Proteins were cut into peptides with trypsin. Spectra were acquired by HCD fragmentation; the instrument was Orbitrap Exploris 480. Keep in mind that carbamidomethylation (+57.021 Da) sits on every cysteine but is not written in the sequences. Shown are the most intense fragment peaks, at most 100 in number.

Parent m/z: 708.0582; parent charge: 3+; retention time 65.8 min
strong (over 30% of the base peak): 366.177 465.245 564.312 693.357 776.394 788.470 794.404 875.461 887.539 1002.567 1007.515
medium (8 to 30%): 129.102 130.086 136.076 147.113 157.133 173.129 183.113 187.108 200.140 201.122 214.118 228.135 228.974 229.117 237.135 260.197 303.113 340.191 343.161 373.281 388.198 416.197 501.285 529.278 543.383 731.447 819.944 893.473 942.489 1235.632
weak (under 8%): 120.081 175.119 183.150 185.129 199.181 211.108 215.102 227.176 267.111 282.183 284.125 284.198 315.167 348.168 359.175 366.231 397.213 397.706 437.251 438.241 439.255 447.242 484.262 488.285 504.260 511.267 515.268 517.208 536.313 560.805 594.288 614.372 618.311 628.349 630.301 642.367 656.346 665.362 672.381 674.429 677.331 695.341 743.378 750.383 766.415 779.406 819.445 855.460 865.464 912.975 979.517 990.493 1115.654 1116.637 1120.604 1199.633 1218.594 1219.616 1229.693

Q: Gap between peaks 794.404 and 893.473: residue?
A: Observed 99.069, residue mass 99.068, matched to valine (V).

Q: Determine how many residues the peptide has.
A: Number of residues: 20.

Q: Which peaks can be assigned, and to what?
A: y1 = 147.113, y2 = 260.197, y3 = 373.281, y5 = 543.383, y6 = 674.429, y7 = 731.447, y7²⁺ = 366.231, y8 = 788.470, y9 = 887.539, y10 = 1002.567, y11 = 1115.654, y12 = 1229.693, b2 = 229.117, b3 = 366.177, b4 = 465.245, b5 = 564.312, b6 = 693.357, b7 = 794.404, b7²⁺ = 397.706, b8 = 893.473, b8²⁺ = 447.242, b9 = 1007.515, b9²⁺ = 504.260, b10 = 1120.604, b10²⁺ = 560.805, b11 = 1235.632, b11²⁺ = 618.311, y1-H2O = 129.102, y1-NH3 = 130.086, b2-H2O = 211.108, b3-H2O = 348.168, b7-H2O = 776.394, b8-H2O²⁺ = 438.241, b9-NH3 = 990.493, b11-NH3 = 1218.594, b19-H2O²⁺ = 979.517, a2 = 201.122, a4 = 437.251, a6 = 665.362, a7 = 766.415, int DV-CO = 187.108, int II-CO = 199.181, int NL-CO = 200.140, int VN = 214.118, int DV = 215.102, int II = 227.176, int NL = 228.135, int HV = 237.135, int EH = 267.111, int GII = 284.198, int GGMG = 303.113, int TVN = 315.167, int NLD = 343.161, int GMGI = 359.175

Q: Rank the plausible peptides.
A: VEHVVETVNLDVGGMGIILK
ID confidence: firm, 99%

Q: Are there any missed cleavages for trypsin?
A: It has none.